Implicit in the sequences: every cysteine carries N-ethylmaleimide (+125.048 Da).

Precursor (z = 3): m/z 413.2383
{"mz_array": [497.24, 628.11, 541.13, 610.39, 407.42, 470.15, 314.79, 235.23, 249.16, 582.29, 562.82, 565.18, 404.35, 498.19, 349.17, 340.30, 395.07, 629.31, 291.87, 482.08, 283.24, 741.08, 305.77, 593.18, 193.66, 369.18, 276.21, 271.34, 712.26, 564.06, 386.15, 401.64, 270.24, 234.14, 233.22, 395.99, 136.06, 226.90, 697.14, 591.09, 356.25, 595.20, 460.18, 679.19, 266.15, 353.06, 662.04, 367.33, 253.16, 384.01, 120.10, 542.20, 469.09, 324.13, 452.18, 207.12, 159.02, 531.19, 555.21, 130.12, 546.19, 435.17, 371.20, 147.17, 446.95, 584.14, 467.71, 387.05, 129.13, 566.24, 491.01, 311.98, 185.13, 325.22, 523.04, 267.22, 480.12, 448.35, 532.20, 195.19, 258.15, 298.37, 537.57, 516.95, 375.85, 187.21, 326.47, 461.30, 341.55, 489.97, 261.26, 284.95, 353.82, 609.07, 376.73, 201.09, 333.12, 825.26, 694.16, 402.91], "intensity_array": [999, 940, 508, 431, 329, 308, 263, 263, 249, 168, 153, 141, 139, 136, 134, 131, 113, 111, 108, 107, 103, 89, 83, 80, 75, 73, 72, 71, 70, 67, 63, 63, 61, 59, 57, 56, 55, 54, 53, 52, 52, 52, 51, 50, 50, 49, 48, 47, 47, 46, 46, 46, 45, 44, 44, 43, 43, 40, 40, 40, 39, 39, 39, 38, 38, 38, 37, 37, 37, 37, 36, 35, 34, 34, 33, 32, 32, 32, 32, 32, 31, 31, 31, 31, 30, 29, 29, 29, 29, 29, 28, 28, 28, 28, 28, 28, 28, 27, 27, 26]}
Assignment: IRVQLSAGHEK
Conf.: possible, 60%
Other candidates: IRVQISAGHEK - unlikely, 35%
Observed mass: 1236.693 Da
Marked peaks under the best match: 249.16 -> b4^2; 305.77 -> b5^2 or y6-18^2; 314.79 -> y6^2; 340.30 -> b6-18^2; 349.17 -> b6^2; 369.18 -> b3; 395.07 -> y3-18; 404.35 -> b8-18^2; 407.42 -> prec-18^3; 470.15 -> y4; 482.08 -> b9^2; 497.24 -> b4; 498.19 -> b4 M+1; 541.13 -> y5; 542.20 -> y5 M+1; 562.82 -> y10^2; 610.39 -> b5; 628.11 -> y6; 741.08 -> y7

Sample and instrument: Protease for the digest: trypsin. These are HCD spectra acquired on Orbitrap Fusion Lumos. Fragments were measured at unit resolution, so match them within 0.5 m/z.